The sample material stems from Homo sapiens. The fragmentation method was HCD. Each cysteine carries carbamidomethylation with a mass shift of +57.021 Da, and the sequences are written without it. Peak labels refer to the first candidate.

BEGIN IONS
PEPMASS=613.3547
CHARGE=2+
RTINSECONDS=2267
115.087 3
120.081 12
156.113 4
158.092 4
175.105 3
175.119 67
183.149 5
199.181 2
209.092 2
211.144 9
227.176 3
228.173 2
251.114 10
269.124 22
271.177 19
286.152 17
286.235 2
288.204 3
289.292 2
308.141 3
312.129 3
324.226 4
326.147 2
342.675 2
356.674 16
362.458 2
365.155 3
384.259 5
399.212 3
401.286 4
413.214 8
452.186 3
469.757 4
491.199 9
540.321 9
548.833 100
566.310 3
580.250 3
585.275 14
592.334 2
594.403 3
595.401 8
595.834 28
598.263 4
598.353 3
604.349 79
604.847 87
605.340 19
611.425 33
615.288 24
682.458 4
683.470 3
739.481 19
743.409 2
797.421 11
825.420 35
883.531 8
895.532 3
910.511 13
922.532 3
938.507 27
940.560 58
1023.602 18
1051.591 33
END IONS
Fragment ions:
175.119,y1 +R
288.204,y2 +L
401.286,y3 +L
611.425,y5 +PI
682.458,y6 +A
739.481,y7 +G
883.531,y9 +GS
940.560,y10 +G
548.833,y11^2+ +R
286.152,b2 +Q(+0.98)R
615.288,b7
308.141,b7^2+
356.674,b8^2+ +P
825.420,b9 +I
413.214,b9^2+
938.507,b10 +L
469.757,b10^2+
1051.591,b11 +L
158.092,y1-17
271.177,y2-17
384.259,y3-17
594.403,y5-17
540.321,y11-17^2+
269.124,b2-17
326.147,b3-17
598.263,b7-17
797.421,a9
910.511,a10
1023.602,a11
604.349,precursor-18^2+
604.847,precursor-17^2+
183.149,internal-PI-28
199.181,internal-IL-28
211.144,internal-PI
227.176,internal-IL
324.226,internal-PIL
Leading candidate: Q(+0.98)RGGSGAPILLR
Probability correct: 99%
Also possible: n/a
PTMs: deamidation on Q1; Chemical formula: C52H92N18O16; Mass error: +0.8 ppm; Source protein: Persulfide dioxygenase ETHE1, mitochondrial (ETHE1, O95571); Protein positions: 15-26